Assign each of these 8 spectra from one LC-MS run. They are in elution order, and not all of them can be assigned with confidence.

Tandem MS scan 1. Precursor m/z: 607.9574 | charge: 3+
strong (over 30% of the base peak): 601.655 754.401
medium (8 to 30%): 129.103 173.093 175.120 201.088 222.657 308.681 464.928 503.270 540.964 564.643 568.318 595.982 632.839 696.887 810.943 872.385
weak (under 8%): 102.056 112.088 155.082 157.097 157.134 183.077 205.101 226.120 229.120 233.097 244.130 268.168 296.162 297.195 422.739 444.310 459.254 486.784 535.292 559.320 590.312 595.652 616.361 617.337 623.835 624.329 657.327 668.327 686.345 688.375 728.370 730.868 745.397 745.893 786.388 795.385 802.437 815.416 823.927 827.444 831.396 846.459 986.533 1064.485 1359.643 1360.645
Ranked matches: {"TMEFVTSGEHADVDRK": "60%"}
Neutral mass: 1820.850 Da
Fragment annotation: y12(2+) = 657.327; y13(2+) = 730.868; y14(2+) = 795.385; b2 = 233.097; y1-18 = 129.103; y6-17 = 686.345; y14-18(2+) = 786.388; a2 = 205.101; imm E = 102.056; imm R-17 = 112.088

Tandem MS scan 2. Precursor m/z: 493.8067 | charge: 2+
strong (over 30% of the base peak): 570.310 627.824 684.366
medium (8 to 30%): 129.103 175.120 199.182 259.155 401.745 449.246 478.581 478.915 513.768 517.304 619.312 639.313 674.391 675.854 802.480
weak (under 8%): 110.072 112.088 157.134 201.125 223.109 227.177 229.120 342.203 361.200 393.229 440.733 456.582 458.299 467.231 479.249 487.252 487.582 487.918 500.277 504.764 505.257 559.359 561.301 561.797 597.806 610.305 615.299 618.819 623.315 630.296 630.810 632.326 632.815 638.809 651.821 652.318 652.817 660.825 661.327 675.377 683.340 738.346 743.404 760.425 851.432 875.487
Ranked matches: {"ALKDTLLGR": "90%"}
Molecular formula: C43H79N13O13; Theoretical neutral mass: 985.5920 Da; Precursor mass error: +6.9 ppm; Matched intensity: 11%; Bond coverage: 4 of 8; Neutral mass: 985.599 Da
Fragment annotation: y1 = 175.120; y5 = 559.359; y6 = 674.391; y7 = 802.480; y7(2+) = 401.745; y7-17(2+) = 393.229; a2 = 157.134; imm R-17 = 112.088
Likely interfering peptide: ILDLEHKDWRR (3+), giving b2 = 227.177; b3 = 342.203; y3 = 517.304; y4 = 632.326; y5 = 760.425

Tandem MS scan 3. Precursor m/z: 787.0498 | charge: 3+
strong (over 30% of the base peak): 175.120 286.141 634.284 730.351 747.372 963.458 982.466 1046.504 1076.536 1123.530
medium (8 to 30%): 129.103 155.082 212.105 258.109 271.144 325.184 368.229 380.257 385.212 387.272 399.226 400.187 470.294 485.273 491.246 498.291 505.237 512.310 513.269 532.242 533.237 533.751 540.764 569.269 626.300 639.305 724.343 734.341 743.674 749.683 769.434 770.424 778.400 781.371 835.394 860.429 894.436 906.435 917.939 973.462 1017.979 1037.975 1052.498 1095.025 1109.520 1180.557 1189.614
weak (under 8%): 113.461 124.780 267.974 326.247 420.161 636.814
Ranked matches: {"LGPGAEDRPGTQAGGTFLTGGEDR": "99%"}
Molecular formula: C98H155N31O37; Theoretical neutral mass: 2358.1200 Da; Precursor mass error: +3.2 ppm; Matched intensity: 51%; Bond coverage: 15 of 23; Neutral mass: 2358.128 Da
Fragment annotation: y1 = 175.120; y5 = 533.237; y6 = 634.284; y7 = 747.372; y8 = 894.436; y10 = 1052.498; y11 = 1109.520; y12 = 1180.557; y17(2+) = 860.429; y18(2+) = 917.939; y19(2+) = 982.466; y20(2+) = 1017.979; y21(2+) = 1046.504; y22(2+) = 1095.025; y23(2+) = 1123.530; b4 = 325.184; y5-18(2+) = 258.109; y7-17 = 730.351; y19-18(2+) = 973.462; y21-17(2+) = 1037.975; b8-18 = 778.400; b16-18(2+) = 724.343; prec-17(3+) = 781.371; int GP = 155.082; int GPG = 212.105
Likely interfering peptide: VGEVILGATSEQGGTR (2+), giving b3 = 286.141; b4 = 385.212; b5 = 498.291; y8 = 835.394; y9 = 906.435; y10 = 963.458; y11 = 1076.536

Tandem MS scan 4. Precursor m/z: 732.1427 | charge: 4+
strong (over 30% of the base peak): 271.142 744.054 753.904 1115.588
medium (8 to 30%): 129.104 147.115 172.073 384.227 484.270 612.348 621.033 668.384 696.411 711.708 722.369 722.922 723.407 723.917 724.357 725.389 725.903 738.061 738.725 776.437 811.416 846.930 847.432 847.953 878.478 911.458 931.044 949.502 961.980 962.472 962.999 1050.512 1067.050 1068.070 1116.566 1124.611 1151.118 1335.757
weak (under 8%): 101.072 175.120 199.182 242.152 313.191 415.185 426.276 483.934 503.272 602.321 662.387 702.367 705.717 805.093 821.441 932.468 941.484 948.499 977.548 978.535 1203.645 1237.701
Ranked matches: {"NGVLIQAPPLTEADGPEAGRPAGKWPQR": "90%"}
Molecular formula: C129H205N39O39; Theoretical neutral mass: 2924.5257 Da; Precursor mass error: +5.5 ppm; Matched intensity: 54%; Bond coverage: 13 of 27; Neutral mass: 2924.542 Da
Fragment annotation: y1 = 175.120; y11(2+) = 612.348; y13(2+) = 725.389; y13(3+) = 483.934; y14(2+) = 753.904; y15(2+) = 811.416; y16(2+) = 846.930; y17(2+) = 911.458; y18(2+) = 961.980; y20(2+) = 1067.050; y20(3+) = 711.708; y21(2+) = 1115.588; y21(3+) = 744.054; b2 = 172.073; b3 = 271.142; b4 = 384.227; b7 = 696.411; b8-17 = 776.437; int IQ = 242.152; int IQA = 313.191; int LIQA = 426.276; imm Q = 101.072; y13(3+) isotope = 484.270; y16(2+) isotope = 847.432

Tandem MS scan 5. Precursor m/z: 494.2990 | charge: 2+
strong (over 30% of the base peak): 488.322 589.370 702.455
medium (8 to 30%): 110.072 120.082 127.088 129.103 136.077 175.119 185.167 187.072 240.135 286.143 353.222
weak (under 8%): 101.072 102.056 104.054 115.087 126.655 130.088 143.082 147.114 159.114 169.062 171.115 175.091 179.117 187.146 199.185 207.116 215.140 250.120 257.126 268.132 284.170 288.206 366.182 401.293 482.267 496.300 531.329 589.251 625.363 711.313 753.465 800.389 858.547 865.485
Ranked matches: {"EGVITSLLR": "99%"}
Molecular formula: C43H78N12O14; Theoretical neutral mass: 986.5760 Da; Precursor mass error: +7.5 ppm; Matched intensity: 61%; Bond coverage: 8 of 8; Neutral mass: 986.583 Da
Fragment annotation: y1 = 175.119; y2 = 288.206; y3 = 401.293; y4 = 488.322; y5 = 589.370; y6 = 702.455; y8 = 858.547; b2 = 187.072; b3 = 286.143; b2-18 = 169.062; b3-18 = 268.132; b5-18 = 482.267; a1 = 102.056; int IT-28 = 187.146; int IT = 215.140

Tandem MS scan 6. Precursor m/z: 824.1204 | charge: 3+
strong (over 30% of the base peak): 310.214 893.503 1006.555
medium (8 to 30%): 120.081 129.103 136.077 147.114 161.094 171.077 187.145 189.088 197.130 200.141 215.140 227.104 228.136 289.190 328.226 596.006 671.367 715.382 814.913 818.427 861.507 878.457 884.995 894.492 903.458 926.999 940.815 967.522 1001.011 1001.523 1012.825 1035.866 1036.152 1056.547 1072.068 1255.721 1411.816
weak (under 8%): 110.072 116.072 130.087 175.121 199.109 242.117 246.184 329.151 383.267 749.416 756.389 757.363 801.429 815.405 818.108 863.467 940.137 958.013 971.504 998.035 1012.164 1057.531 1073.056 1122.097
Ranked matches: {"ITLMPEPNYGVLQQKEVAAVAAK": "90%"}
Molecular formula: C111H184N28O33S; Theoretical neutral mass: 2469.3301 Da; Precursor mass error: +3.7 ppm; Matched intensity: 55%; Bond coverage: 9 of 22; Neutral mass: 2469.339 Da
Fragment annotation: y1 = 147.114; y3 = 289.190; y12 = 1255.721; y14 = 1411.816; y17(2+) = 893.503; y18(2+) = 958.013; y19(2+) = 1006.555; y20(2+) = 1072.068; b2 = 215.140; b3 = 328.226; y1-18 = 129.103; y1-17 = 130.087; y2-18 = 200.141; y17-17(2+) = 884.995; b2-18 = 197.130; b3-18 = 310.214; b8-18 = 878.457; b18-17(2+) = 998.035; a2 = 187.145; prec-18(3+) = 818.108; int PE-28 = 199.109; int PE = 227.104; imm Y = 136.077

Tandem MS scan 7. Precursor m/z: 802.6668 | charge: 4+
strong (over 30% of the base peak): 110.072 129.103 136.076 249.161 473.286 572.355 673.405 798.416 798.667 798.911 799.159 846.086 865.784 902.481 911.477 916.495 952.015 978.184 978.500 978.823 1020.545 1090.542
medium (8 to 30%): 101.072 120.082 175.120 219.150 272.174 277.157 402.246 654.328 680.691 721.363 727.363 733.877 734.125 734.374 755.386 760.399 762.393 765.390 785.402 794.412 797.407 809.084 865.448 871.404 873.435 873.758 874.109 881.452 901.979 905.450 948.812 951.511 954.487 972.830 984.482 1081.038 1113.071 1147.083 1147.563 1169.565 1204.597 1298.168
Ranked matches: {"YLAEHGAELGQHVYRVPEEIDQTVANLR": "90%"}
Molecular formula: C141H219N41O45; Theoretical neutral mass: 3206.6109 Da; Precursor mass error: +8.5 ppm; Matched intensity: 48%; Bond coverage: 13 of 27; Neutral mass: 3206.638 Da
Fragment annotation: y1 = 175.120; y3 = 402.246; y4 = 473.286; y5 = 572.355; y6 = 673.405; y8 = 916.495; y15(2+) = 901.979; y16(2+) = 951.511; y23(3+) = 865.448; b2 = 277.157; b8 = 871.404; b9 = 984.482; b11 = 1169.565; y13-17(2+) = 733.877; b19-18(2+) = 1081.038; a2 = 249.161; prec-17(4+) = 798.416; imm Q = 101.072; imm H = 110.072; imm Y = 136.076; y13-17(2+) isotope = 734.374; prec-17(4+) isotope = 798.667; prec-17(4+) 2nd isotope = 798.911; prec-17(4+) 3rd isotope = 799.159; y23(3+) isotope = 865.784; y16(2+) isotope = 952.015

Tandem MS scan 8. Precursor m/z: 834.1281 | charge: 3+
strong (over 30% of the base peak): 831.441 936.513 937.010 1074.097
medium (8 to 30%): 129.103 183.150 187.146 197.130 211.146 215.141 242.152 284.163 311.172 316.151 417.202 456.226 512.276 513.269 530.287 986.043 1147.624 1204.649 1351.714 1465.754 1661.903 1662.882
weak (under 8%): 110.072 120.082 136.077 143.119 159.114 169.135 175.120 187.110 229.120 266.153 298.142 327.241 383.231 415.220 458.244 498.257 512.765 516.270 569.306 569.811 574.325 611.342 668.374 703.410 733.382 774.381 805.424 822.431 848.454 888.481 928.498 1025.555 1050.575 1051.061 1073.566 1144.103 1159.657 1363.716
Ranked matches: {"LTSVEVPIPVNFGPAFEGETIRK": "90%"}
Molecular formula: C115H182N28O34; Theoretical neutral mass: 2499.3373 Da; Precursor mass error: +10.0 ppm; Matched intensity: 68%; Bond coverage: 10 of 22; Neutral mass: 2499.362 Da
Fragment annotation: y6 = 703.410; y9 = 1050.575; y10 = 1147.624; y11 = 1204.649; y12 = 1351.714; y13 = 1465.754; y13(2+) = 733.382; y15 = 1661.903; y15(2+) = 831.441; y17(2+) = 936.513; y18(2+) = 986.043; b2 = 215.141; b5 = 530.287; y1-18 = 129.103; y15-18(2+) = 822.431; b2-18 = 197.130; b3-18 = 284.163; b4-18 = 383.231; b5-18 = 512.276; b6-18 = 611.342; a2 = 187.146; int SV-28 = 159.114; int PI-28 = 183.150; int SV = 187.110; int PI = 211.146; int VE = 229.120; int SVE-18 = 298.142; int PVN = 311.172; int SVE = 316.151; int SVEV = 415.220; int TSVE = 417.202; int PVNF = 458.244; imm F = 120.082; y17(2+) isotope = 937.010

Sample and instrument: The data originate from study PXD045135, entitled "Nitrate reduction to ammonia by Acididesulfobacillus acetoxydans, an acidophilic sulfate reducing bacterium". Sample: Acididesulfobacillus acetoxydans. Conditions of this sample: strain: DSM 29876; material: cells; medium: anoxic basal medium with glycerol and yeast extract; time: mid-exponential phase; treatment: nitrate as electron acceptor (20 mM nitrate). Proteolysis was carried out with trypsin. Which instrument and fragmentation? Orbitrap Exploris 480 and HCD.